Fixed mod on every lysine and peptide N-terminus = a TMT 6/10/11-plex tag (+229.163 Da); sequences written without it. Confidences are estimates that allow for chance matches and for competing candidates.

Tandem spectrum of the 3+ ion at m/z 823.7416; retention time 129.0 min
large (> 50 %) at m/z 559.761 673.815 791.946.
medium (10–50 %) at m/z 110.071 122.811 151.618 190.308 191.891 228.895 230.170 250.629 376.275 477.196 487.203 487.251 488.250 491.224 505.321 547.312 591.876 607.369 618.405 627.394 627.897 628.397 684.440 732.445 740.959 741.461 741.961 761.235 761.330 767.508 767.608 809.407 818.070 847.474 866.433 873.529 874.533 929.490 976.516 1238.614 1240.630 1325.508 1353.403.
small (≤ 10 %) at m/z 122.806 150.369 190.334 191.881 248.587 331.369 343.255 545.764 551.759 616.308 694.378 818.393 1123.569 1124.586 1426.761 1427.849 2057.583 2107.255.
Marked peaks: y1+ (376.28), y2+ (505.32), y3+ (618.41), y4+ (732.45), y5+ (847.47), y6+ (976.52), y7+ (1123.57), y8+ (1238.61), b3+ (547.31), b4+ (694.38), b5+ (809.41), b6+ (866.43), b8++ (559.76), b9++ (616.31), b10++ (673.82), parent-NH3+++ (818.07), imm H (110.07), intact tag (230.17)
Best match: SVMFDGHDLDFEDNLEK (confidence 0.99)
Chemical formula: C103[13C]8H167N23[15N]2O36S
Matched intensity: 38%
Cleavages seen: 13 of 16
Protein: Class II fructose-1,6-bisphosphate aldolase (fba, A0A0D6UFA6)
Location: 102-118

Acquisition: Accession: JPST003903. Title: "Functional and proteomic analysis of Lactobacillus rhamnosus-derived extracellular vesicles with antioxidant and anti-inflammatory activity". The sample material stems from Lacticaseibacillus rhamnosus. Sample details: strain: BS-Pro-8 (KCTC 15876BP); material: bacterial vesicles (extracellular vesicles and cell-derived vesicles, pooled); method: TMT 6-plex, nano-LC C18, Orbitrap Exploris 480; tmt channels: extracellular vesicles and cell-derived vesicles. Digestion of the proteins employed trypsin. Note that fragmentation was by HCD.